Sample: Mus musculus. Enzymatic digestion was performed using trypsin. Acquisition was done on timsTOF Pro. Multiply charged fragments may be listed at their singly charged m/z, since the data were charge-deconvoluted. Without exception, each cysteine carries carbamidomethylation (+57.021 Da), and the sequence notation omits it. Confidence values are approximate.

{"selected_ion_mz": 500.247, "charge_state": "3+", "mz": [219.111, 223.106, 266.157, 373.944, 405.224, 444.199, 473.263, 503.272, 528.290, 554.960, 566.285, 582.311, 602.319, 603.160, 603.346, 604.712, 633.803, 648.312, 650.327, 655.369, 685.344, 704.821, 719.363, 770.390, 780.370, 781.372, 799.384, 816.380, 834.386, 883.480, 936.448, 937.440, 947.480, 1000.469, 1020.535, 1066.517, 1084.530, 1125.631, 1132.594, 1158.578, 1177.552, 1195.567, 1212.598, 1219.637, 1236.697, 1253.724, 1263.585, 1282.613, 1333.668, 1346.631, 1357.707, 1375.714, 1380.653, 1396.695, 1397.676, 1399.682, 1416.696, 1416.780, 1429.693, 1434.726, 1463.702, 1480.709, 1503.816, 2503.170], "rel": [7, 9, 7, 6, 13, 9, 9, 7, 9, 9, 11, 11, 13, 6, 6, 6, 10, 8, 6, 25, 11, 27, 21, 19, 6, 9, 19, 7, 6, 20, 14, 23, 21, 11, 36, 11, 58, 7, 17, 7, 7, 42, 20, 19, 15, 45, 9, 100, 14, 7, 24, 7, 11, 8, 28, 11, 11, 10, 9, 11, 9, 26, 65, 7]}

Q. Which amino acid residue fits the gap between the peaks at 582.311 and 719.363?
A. The spacing of 137.052 matches histidine (H), whose residue mass is 137.059.

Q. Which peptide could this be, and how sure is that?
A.
1. TNAQHLDHIM(+15.99)FR - secure, 99%

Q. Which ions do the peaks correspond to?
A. 582.311 y4, 719.363 y5, 834.386 y6, 947.480 y7, 1084.530 y8, 1212.598 y9, 1397.676 y11, 780.370 b7, 1177.552 b10, 405.224 y3-64, 655.369 y5-64, 816.380 y6-18, 883.480 y7-64, 1020.535 y8-64, 1066.517 y8-18, 1195.567 y9-17, 1219.637 y10-64, 633.803 y10-17^2, 1380.653 y11-17, 648.312 b6-17